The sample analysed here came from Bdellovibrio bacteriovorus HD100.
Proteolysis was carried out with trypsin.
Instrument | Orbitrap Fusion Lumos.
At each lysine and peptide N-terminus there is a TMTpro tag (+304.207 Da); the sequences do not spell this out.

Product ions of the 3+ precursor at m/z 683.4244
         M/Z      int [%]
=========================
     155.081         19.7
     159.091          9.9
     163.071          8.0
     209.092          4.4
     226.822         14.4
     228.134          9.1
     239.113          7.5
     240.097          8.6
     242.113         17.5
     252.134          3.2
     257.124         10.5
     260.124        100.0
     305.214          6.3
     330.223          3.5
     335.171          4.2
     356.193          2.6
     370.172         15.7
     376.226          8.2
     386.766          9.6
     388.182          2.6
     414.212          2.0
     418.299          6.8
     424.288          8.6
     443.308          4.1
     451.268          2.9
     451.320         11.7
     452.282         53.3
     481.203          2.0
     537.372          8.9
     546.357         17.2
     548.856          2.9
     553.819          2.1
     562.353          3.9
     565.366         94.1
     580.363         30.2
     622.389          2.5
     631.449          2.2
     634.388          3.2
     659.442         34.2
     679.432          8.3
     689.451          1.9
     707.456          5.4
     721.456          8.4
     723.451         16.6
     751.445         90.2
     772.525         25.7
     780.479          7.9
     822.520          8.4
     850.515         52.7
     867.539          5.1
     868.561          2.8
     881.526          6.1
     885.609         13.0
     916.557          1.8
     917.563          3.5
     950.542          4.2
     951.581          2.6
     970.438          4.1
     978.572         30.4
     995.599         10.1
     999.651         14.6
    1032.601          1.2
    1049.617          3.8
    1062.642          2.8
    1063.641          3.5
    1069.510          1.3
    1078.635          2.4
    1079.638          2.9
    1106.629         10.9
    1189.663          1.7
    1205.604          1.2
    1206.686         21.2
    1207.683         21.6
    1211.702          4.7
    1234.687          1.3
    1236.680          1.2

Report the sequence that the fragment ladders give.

The precursor ion (m/z 683.4244, charge 3+) has a neutral mass of 2047.251 Da.

y series, C-terminal end first, starting from the mass of water plus a proton (19.018):
y1 451.320: +432.302 = K(+304.21)
y2 580.363: +129.043 = E
y3 679.432: +99.069 = V
y4 780.479: +101.047 = T
y5 881.526: +101.047 = T
y7 1049.617: +168.091 = a gap consistent with A + P
From the final y ion to the whole peptide (MH+): 998.64 = a gap that this step does not resolve

b series, N-terminal residue first, counted from a proton (1.007):
b1 418.299: +417.292 = L/I with the terminal +304.21
b2 546.357: +128.058 = Q
b3 659.442: +113.085 = L/I
b4 772.525: +113.083 = L/I
b5 885.609: +113.084 = L/I
b6 999.651: +114.042 = N

That gives LQLLLN{168.091}TTVEK; these steps do not settle the rest. Read L as L or I.

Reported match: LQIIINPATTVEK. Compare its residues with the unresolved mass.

The gap of 168.091 is PA, calculated 168.090.
Total: 2047.254 Da calculated, 2047.251 Da from the precursor.

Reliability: confident
Fragment assignments: whole tag 305.214; b(1) 418.299; y(1) 451.320; b(2) 546.357; y(2)-H2O 562.353; y(2) 580.363; a(3) 631.449; b(3) 659.442; y(3) 679.432; b(4) 772.525; y(4) 780.479; y(5) 881.526; b(5) 885.609; b(6) 999.651; y(7) 1049.617